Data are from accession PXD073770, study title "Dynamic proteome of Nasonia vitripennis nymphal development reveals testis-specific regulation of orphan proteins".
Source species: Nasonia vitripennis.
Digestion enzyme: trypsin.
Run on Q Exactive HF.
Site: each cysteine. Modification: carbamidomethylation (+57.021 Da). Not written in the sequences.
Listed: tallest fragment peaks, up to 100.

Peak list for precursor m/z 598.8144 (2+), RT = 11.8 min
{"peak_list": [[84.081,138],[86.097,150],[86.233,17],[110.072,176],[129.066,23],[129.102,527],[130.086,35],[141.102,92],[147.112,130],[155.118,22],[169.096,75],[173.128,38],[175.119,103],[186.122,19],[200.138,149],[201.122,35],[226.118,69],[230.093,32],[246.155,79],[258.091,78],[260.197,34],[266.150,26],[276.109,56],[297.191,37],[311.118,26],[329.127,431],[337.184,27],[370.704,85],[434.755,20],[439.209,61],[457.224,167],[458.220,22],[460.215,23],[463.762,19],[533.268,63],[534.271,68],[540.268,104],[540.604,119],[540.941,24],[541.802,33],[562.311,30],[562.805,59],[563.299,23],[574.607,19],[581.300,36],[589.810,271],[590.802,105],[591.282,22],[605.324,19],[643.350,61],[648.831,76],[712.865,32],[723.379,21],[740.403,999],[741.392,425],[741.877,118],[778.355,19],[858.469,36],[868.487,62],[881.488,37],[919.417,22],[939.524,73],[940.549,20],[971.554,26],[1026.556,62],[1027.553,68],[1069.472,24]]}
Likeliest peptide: CPAKPPTGAAAR 99%
Molecular formula: C50H85N17O15S | Monoisotopic mass: 1195.6132 Da | Error: +0.9 ppm | Share of listed intensity explained: 50% | Bonds covered: 6 of 11 | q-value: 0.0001 | Source protein: Chitin-binding type-2 domain-containing protein (A0A7M6UP44)
Peak assignments: 175.119 [y1]; 246.155 [y2]; 643.350 [y7]; 740.403 [y8]; 370.704 [y8^2+]; 868.487 [y9]; 434.755 [y9^2+]; 939.524 [y10]; 258.091 [b2]; 329.127 [b3]; 457.224 [b4]; 723.379 [y8-NH3]; 311.118 [b3-H2O]; 439.209 [b4-H2O]; 230.093 [a2]; 589.810 [parent-H2O^2+]; 129.066 [internal-GA]; 141.102 [internal-PA-CO]; 169.096 [internal-PA]; 200.138 [internal-AK]; 297.191 [internal-PAK]; 84.081 [immonium K-NH3]